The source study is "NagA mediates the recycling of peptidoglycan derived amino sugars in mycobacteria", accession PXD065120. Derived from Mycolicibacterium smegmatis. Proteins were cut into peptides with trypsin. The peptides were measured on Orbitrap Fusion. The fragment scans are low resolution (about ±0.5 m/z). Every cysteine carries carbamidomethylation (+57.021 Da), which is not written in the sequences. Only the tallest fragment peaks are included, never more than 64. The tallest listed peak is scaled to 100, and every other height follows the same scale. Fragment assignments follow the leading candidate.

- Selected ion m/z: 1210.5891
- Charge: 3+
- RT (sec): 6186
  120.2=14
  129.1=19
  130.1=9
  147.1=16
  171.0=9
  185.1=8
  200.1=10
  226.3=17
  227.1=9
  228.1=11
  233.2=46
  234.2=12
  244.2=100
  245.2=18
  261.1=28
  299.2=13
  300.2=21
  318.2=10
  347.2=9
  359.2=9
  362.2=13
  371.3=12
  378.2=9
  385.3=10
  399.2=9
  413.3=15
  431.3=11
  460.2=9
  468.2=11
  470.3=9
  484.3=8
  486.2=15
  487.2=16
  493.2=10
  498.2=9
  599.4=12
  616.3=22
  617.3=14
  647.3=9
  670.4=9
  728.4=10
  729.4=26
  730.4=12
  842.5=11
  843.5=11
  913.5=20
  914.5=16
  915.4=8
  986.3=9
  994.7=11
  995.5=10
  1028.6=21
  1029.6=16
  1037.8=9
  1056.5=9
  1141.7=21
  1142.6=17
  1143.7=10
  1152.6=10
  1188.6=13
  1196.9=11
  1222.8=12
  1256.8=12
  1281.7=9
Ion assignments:
mz,ion
147.1,y1
244.2,y2
359.2,y3
487.2,y4
616.3,y5
729.4,y6
842.5,y7
913.5,y8
1028.6,y9
1141.7,y10
261.1,b2
362.2,b3
1188.6,b11
994.7,b18^2
129.1,y1-18
431.3,b4-18
647.3,b6-18
233.2,a2
120.2,imm F
730.4,y6+i
1029.6,y9+i
1142.6,y10+i
Interpretation: LFTSESVTEGHPDKICDAISDSVLDALLEQDPK, 90%
Mods: only the fixed ones; Error: +0.0 ppm; Matched intensity: 50%; Bonds covered: 14 of 32; Source protein: S-adenosylmethionine synthase (metK, A0QWT3); Location: 6-38; Taxon: Mycolicibacterium smegmatis; Residues the ladder does not order: L1-F2, S4-H11, P12-A18, I19-V23